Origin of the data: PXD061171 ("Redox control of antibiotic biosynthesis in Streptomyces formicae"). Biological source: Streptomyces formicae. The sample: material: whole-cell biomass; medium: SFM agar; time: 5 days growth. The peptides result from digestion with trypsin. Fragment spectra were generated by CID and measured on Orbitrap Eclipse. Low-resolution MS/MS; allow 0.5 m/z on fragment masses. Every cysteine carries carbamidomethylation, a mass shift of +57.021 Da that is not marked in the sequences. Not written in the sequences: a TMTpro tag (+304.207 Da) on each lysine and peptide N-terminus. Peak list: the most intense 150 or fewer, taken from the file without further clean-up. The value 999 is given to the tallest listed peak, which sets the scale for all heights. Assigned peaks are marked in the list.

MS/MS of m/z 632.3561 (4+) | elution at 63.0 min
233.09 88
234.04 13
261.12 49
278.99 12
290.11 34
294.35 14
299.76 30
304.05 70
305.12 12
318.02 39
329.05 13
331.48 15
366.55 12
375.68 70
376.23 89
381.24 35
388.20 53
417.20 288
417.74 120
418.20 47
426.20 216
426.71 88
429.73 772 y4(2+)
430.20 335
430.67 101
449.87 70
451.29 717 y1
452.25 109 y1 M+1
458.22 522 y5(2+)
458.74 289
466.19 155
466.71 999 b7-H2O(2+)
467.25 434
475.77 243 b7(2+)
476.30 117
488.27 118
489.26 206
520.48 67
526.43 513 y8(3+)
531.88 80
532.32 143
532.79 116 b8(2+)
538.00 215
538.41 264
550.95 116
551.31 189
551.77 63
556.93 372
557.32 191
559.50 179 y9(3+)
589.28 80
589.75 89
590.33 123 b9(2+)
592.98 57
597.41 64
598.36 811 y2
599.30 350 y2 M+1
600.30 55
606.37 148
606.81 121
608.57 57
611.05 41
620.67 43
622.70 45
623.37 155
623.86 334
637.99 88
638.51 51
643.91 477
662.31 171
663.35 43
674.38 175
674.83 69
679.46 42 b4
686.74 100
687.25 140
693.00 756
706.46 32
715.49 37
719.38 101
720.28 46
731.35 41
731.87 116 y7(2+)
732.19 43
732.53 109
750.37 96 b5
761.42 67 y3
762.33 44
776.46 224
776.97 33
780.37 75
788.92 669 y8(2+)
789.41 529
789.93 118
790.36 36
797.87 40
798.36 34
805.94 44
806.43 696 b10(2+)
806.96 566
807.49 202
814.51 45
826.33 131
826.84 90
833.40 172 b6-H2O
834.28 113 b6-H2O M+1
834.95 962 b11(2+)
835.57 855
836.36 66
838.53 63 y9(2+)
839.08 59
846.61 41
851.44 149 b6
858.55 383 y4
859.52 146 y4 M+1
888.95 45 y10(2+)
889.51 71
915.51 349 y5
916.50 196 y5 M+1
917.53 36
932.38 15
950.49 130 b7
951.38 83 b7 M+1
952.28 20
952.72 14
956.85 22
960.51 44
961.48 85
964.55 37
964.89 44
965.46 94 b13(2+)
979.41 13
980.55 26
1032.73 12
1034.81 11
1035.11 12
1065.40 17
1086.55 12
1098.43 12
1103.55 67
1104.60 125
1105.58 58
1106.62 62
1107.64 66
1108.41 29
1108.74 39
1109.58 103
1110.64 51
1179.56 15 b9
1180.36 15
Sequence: SATDATVNDKGPYFK (0.99)
Mods: only the fixed ones; Elemental formula: C95[13C]21H183N21[15N]6O34; Error: +0.2 ppm; Protein match: Secreted protein (KY5_1957c, A0A291Q657); Position in protein: 500-514; Protein's organism: Streptomyces formicae; Precursor neutral mass: 2525.395 Da